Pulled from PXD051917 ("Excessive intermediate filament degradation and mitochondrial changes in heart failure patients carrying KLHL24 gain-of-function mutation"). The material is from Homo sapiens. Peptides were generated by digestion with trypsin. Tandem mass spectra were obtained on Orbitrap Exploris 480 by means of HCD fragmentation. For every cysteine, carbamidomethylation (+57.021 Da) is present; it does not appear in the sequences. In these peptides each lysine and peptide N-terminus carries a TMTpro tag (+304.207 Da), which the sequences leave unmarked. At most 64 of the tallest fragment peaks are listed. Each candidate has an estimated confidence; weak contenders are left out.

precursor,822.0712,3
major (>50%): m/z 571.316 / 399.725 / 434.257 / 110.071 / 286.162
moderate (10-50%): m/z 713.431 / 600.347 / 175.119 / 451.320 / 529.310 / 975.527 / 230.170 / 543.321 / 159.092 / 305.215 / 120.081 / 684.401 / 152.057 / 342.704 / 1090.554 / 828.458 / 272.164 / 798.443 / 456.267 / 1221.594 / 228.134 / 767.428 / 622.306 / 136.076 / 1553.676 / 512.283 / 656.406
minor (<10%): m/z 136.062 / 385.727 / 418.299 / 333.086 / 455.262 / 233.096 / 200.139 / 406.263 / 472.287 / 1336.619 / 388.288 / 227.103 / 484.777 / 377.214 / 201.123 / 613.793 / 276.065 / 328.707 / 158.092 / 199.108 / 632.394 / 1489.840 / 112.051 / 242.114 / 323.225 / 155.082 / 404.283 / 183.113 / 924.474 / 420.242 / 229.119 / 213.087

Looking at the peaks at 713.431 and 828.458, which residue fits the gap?
That is a gap of 115.027, so it matches aspartate (D) (residue mass 115.027).

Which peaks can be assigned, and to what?
175.12 = y1+ +R; 472.29 = y4+ +PSI; 529.31 = y5+ +G; 600.35 = y6+ +A; 713.43 = y7+ +I; 828.46 = y8+ +D; 975.53 = y9+ +F; 1090.55 = y10+ +D; 1221.59 = y11+ +M; 1336.62 = y12+ +D; 1553.68 = y14+ +GC; 434.26 = b1+ +E; 571.32 = b2+ +H; 286.16 = b2++; 684.40 = b3+ +I; 342.70 = b3++; 798.44 = b4+ +N; 399.73 = b4++; 456.27 = b5++ +L; 484.78 = b6++ +G; 622.31 = b8++ +CD; 158.09 = y1-NH3+; 455.26 = y4-NH3+; 228.13 = y4-NH3++; 512.28 = y5-NH3+; 613.79 = b8-NH3++; 406.26 = a1+; 543.32 = a2+; 656.41 = a3+; 155.08 = int. GP; 183.11 = int. SI-H2O; 201.12 = int. SI; 229.12 = int. DI; 242.11 = int. GPS; 276.07 = int. CD; 333.09 = int. GCD; 110.07 = immonium H; 120.08 = immonium F; 305.22 = cleaved tag

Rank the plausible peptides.
- EHINLGCDMDFDIAGPSIR	0.99

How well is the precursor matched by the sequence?
The deviation from the calculated m/z of 822.0688 is +2.9 ppm.